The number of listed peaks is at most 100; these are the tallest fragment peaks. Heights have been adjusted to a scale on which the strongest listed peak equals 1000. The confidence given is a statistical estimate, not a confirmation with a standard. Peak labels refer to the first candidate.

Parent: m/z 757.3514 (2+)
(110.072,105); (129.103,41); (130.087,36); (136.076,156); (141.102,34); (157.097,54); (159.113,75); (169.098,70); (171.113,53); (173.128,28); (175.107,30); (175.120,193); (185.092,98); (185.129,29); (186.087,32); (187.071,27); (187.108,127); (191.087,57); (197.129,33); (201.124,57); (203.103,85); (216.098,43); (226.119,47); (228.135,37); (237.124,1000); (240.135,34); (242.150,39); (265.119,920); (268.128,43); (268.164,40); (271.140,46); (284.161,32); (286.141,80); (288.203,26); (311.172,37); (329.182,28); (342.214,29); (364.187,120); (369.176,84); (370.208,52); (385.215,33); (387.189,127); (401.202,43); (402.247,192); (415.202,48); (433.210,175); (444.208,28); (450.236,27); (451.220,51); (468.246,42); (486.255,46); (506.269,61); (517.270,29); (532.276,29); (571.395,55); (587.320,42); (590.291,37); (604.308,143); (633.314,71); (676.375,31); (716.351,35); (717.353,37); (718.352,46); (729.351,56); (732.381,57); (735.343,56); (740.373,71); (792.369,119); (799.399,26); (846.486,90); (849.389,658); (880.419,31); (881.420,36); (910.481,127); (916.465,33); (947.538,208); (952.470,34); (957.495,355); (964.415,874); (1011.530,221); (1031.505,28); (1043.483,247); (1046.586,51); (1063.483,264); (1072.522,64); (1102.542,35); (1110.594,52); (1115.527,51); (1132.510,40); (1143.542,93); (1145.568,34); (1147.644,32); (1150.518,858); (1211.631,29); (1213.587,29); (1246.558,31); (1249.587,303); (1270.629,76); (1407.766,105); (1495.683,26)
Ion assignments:
- imm(Y), 136.08
- internal-VS-28, 159.11
- internal-VS-18, 169.10
- y1, 175.12
- internal-VS, 187.11
- internal-NI, 228.14
- a2, 237.12
- b2, 265.12
- y2, 288.20
- b3, 364.19
- internal-VSVD, 401.20
- y3, 402.25
- b4-18, 433.21
- b4, 451.22
- y4, 517.27
- b5-18, 532.28
- y5, 604.31
- y6, 735.34
- y7, 792.37
- y8, 849.39
- y9, 964.42
- y10, 1063.48
- y11-18, 1132.51
- y11, 1150.52
- y12, 1249.59
Best candidate: TYVSVDGGMSDNIR [99%]
Mass error: +0.3 ppm | Bonds covered: 12 of 13 | Protein match: Diaminopimelate decarboxylase (lysA1, A0ABY3Z065)

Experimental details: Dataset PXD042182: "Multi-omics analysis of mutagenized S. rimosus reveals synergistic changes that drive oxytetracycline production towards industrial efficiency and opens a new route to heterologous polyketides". Organism: Streptomyces rimosus subsp. rimosus. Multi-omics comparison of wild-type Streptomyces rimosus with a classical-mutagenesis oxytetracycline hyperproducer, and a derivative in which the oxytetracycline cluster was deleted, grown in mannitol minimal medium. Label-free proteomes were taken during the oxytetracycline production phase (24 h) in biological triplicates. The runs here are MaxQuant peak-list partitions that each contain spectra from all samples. Sample conditions: material: cells. Digest: trypsin. Instrument used: Q Exactive HF. Where isotope peaks gave a fragment's charge, it was converted to its singly charged m/z.